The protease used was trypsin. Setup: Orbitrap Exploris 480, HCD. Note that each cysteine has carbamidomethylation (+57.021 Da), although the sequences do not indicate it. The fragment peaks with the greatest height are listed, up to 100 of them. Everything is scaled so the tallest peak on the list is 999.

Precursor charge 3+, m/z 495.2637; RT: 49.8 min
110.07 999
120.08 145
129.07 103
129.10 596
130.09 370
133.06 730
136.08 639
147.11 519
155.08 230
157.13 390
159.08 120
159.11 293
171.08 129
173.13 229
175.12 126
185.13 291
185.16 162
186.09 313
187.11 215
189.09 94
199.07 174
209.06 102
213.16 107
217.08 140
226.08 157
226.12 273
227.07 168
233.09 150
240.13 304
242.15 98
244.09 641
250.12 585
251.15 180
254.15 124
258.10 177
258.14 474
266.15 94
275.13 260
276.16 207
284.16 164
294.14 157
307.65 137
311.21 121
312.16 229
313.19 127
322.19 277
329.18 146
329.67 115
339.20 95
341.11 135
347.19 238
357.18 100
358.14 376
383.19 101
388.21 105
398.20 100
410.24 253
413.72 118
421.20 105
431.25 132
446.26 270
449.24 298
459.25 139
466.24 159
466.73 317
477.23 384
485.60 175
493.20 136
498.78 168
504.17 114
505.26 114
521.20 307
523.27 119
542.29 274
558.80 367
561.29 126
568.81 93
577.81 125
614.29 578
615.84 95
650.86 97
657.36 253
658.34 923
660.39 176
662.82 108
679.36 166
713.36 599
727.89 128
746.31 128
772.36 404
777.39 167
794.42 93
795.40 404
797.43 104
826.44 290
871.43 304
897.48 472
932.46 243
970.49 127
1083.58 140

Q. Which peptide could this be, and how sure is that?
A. ESIASVAIVHGGSEK
Match confidence: 99%

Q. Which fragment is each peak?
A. [(110.07, "immonium H"), (658.34, "b7"), (713.36, "y7"), (129.10, "y1-18"), (614.29, "y6"), (147.11, "y1"), (258.14, "y2-18"), (897.48, "y9"), (477.23, "y5"), (130.09, "y1-17"), (449.24, "y9^2"), (826.44, "y8"), (542.29, "y11^2"), (312.16, "b3-18"), (276.16, "y2"), (199.07, "b2-18"), (498.78, "y10^2"), (329.18, "int ASVA"), (1083.58, "y11"), (217.08, "b2"), (307.65, "y6^2"), (577.81, "y12^2"), (413.72, "y8^2"), (383.19, "b4-18"), (357.18, "y7^2"), (189.09, "a2"), (568.81, "y12-18^2")]

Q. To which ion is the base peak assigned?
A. At m/z 110.07 the ion is immonium H, which denotes the immonium ion of histidine.

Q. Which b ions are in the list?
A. b2 and b7.